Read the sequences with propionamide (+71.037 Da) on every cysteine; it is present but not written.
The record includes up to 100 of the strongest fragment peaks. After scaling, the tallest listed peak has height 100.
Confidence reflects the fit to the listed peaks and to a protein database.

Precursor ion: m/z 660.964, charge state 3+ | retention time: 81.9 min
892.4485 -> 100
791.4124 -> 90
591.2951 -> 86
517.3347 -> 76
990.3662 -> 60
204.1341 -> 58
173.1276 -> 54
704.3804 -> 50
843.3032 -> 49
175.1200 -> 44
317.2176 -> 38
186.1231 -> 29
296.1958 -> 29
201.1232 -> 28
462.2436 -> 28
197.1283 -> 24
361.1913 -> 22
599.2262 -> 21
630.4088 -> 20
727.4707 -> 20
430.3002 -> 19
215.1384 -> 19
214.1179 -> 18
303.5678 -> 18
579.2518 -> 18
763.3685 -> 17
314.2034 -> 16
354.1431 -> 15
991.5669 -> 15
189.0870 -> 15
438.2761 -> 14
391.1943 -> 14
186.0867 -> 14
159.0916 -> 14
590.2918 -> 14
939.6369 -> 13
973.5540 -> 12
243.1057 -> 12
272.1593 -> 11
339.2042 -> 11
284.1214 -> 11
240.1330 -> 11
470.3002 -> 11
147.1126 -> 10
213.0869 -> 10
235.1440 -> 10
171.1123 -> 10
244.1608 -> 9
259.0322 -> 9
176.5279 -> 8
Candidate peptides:
1) DPEGAEDEFVTSIETWR - high
Modified residues: none | Chemical formula: C86H125N21O33 | Theoretical neutral mass: 1979.8749 Da | Bonds covered: 11 of 16 | From protein: (Lyso)-N-acylphosphatidylethanolamine lipase (ABHD4, Q5EA59) | Taxon: Bos taurus | Neutral mass: 1979.870 Da | Stretches of unproven order: D1-P2, E3-E6, D7-E8
Peak assignments:
y1 175.1200
y2 361.1913
y3 462.2436
y4 591.2951
y5 704.3804
y6 791.4124
y7 892.4485
b2 213.0869
b6 599.2262
b8 843.3032
b9 990.3662
int VT-CO 173.1276
int TS 189.0870
int VT 201.1232
int PEG 284.1214
immonium W 159.0916

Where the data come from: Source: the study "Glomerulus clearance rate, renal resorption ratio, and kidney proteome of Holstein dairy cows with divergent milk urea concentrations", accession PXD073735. The analysed material came from Bos taurus. Conditions of this sample: strain: German Holstein; material: kidney cortex and medulla; medium: total mixed ration, 15% crude protein. Digestion of the proteins employed trypsin. Instrument | Q Exactive HF.